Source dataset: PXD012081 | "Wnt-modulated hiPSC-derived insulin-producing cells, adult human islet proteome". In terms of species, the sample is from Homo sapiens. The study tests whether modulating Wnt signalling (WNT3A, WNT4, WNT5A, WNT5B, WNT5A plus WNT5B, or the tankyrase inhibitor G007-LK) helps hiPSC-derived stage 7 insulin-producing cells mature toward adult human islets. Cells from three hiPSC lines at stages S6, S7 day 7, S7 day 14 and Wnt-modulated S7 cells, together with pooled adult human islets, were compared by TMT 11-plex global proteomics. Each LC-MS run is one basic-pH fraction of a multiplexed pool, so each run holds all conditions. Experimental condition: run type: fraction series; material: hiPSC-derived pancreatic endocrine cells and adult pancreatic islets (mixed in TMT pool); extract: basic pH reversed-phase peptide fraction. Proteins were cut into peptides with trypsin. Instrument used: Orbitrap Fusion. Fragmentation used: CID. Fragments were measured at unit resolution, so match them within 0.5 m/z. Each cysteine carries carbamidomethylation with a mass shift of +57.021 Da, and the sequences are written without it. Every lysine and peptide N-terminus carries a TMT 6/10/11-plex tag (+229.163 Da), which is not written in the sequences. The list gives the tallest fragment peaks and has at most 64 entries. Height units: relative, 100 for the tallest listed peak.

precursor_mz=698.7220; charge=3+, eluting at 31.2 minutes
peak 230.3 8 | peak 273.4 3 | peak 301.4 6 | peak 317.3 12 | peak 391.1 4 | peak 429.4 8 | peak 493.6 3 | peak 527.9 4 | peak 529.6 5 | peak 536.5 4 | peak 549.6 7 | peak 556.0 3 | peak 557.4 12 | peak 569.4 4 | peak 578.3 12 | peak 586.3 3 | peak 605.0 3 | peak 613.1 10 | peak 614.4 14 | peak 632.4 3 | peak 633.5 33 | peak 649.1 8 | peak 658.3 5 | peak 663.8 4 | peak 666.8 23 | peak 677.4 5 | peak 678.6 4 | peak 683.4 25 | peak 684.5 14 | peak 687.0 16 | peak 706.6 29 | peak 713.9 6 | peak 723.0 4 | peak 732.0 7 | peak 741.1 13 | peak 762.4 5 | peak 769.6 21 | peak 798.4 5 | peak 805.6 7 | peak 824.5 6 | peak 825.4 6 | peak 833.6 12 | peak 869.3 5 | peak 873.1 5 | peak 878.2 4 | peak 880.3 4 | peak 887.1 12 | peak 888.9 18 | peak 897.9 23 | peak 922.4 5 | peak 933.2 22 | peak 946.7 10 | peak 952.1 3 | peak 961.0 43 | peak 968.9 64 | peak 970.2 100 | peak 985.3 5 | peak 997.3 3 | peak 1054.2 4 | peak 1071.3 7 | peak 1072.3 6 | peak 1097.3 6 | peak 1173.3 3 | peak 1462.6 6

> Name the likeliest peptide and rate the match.
AQQGPSAQGKPTYFR, 0.99

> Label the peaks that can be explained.
y(4) (586.3), y(5) (683.4), y(7)^2 (549.6), y(9)^2 (649.1), y(11)^2 (741.1), y(12)^2 (769.6), y(13)^2 (833.6), y(14)^2 (897.9), b(1) (301.4), b(2) (429.4), b(3) (557.4), b(4) (614.4), b(6) (798.4), b(9)^2 (527.9), b(10)^2 (706.6), b(12)^2 (805.6), b(13)^2 (887.1), b(14)^2 (961.0), y(4)-NH3 (569.4), y(13)-H2O^2 (824.5), b(13)-H2O^2 (878.2), a(1) (273.4), y(14)-H2O^2 or y(14)-NH3^2 (888.9), y(5) iso1 (684.5)

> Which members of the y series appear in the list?
y4, y5, y7, y9, y11, y12, y13 and y14.